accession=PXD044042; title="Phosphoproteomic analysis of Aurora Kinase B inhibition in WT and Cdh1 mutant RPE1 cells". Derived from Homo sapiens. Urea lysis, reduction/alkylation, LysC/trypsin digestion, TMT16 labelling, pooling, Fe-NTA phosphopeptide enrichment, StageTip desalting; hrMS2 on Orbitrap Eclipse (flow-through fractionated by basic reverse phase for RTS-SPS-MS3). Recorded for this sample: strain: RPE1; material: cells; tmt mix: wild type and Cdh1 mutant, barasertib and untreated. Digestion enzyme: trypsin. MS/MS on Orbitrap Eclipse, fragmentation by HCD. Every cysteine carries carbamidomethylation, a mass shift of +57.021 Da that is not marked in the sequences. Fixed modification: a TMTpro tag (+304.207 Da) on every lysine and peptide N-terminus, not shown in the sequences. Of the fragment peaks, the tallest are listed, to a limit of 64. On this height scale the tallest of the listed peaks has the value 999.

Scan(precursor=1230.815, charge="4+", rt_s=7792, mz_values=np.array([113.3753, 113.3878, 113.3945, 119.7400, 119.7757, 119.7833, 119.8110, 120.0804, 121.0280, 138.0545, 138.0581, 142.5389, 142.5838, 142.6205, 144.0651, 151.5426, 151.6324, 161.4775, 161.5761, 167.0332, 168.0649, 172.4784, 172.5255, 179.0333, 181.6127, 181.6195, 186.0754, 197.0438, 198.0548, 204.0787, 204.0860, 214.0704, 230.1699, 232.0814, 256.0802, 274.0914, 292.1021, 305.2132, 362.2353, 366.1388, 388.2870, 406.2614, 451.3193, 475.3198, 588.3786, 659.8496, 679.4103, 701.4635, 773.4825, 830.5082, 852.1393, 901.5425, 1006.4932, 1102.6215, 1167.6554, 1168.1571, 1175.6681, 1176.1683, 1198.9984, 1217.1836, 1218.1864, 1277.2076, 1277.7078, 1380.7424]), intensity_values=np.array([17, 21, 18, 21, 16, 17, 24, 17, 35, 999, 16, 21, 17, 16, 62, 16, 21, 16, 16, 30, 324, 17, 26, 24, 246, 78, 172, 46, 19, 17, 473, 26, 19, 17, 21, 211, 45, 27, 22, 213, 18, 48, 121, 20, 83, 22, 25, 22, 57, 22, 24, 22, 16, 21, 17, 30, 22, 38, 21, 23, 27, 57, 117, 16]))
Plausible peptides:
#1 GLGFN[Glycan:HexNAc5Hex6NeuAc2]LTELAEAEIHK (good, 90%)
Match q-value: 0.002
Species: Bos taurus
Precursor neutral mass: 4919.231 Da
Explained peaks: HexNAc fragment 138.0545, HexNAc 204.0860, HexNAc-2H2O 168.0649, HexHexNAc 366.1388, NeuAc-H2O 274.0914, HexNAc-H2O 186.0754, y1 451.3193, Y1^2+ 13C 1277.7078, y2 588.3786, HexNAc fragment 144.0651, Y1^2+ 1277.2076, NeuAc 292.1021, Y0^2+ 13C 1176.1683, whole tag 305.2132, b4 679.4103, y5 901.5425, y4 830.5082, y3 701.4635, b1 362.2353, Y0^2+ 1175.6681, b2 475.3198, imm(F) 120.0804